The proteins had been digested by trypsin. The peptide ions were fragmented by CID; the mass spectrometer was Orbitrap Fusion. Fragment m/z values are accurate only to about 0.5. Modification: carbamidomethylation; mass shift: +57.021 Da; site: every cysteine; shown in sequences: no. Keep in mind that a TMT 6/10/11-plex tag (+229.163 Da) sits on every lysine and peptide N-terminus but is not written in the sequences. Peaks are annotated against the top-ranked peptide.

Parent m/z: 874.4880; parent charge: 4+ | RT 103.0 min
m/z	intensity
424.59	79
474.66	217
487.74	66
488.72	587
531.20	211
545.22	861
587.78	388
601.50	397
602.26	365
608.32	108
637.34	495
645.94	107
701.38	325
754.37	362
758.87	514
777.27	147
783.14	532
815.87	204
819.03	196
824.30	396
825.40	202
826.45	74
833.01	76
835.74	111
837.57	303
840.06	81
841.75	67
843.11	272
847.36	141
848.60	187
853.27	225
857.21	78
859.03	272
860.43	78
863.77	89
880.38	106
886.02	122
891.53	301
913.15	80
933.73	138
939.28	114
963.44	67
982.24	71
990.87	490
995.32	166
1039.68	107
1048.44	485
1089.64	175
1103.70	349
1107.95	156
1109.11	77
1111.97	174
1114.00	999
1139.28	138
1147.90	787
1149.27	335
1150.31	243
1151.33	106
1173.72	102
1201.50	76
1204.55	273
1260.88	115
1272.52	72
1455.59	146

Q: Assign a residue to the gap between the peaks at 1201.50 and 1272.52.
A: The two peaks differ by 71.02; this matches alanine (A), residue mass 71.04.

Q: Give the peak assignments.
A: 608.32 is y3 +TKM; 824.30 is y5 +SE; 939.28 is y6 +D; 1149.27 is y8 +PI; 933.73 is y12++; 990.87 is y13++ +N; 1048.44 is y14++ +D; 1111.97 is y15++ +Q; 1147.90 is y16++ +A; 1204.55 is y17++ +I; 1260.88 is y18++ +L; 847.36 is b3 +KPY; 424.59 is b3++; 488.72 is b4++ +Q; 545.22 is b5++ +L; 1201.50 is b6 +I; 601.50 is b6++; 1272.52 is b7 +A; 637.34 is b7++; 701.38 is b8++ +Q; 758.87 is b9++ +D; 815.87 is b10++ +N; 880.38 is b11++ +E; 995.32 is b13++ +TE; 1173.72 is b14++ or a6; 825.40 is y5 13C; 1150.31 is y8 13C

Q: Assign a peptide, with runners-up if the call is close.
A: {"KPYQLIAQDNETEKPIDSETKM": 0.99}

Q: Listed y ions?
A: y3, y5, y6, y8, y12, y13, y14, y15, y16, y17 and y18.